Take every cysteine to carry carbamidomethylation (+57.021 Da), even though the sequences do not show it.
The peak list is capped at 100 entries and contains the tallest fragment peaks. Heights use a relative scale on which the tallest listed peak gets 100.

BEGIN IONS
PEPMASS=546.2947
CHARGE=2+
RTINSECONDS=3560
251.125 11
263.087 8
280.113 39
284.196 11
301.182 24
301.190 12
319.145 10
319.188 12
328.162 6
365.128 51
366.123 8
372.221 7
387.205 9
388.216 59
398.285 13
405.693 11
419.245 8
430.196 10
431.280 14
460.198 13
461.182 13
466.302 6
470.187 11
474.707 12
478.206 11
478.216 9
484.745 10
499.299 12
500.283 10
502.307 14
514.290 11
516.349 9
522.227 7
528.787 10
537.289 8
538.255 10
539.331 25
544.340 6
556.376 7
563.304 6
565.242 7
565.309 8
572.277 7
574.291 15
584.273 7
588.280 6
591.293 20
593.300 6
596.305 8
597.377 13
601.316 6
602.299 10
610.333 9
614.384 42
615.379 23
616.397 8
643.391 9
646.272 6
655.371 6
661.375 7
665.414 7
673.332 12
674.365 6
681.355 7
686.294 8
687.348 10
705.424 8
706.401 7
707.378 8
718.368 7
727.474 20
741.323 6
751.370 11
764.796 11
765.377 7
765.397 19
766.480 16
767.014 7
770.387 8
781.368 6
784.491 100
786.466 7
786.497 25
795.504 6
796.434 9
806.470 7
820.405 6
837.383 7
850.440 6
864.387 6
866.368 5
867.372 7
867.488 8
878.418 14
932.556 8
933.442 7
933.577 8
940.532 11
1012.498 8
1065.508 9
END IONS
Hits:
1. CFGLLLSPGK (confidence 99%)
Modifications: only the fixed ones; Formula: C50H82N12O13S; Calculated monoisotopic mass: 1090.5845 Da; Error: -8.8 ppm; Intensity explained: 33%; Backbone bonds with an ion: 6 of 9; Source protein: Rab GTPase-activating protein 1 (RABGAP1, Q9Y3P9); Neutral mass: 1090.575 Da; Residues whose order the peaks leave open: C1-F2, P8-K10
Peaks accounted for:
280.113 a2
284.196 internal GLL
301.190 y3
365.128 b3
388.216 y4
460.198 b4-H2O
478.216 b4
537.289 parent-H2O²⁺
563.304 a5
591.293 b5
614.384 y6
727.474 y7
766.480 y8-H2O
784.491 y8

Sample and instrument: The sample comes from Homo sapiens. Conditions of this sample: material: esophagogastric junction tissue. The digest was prepared with trypsin. Measurements were performed with autoflex as the instrument.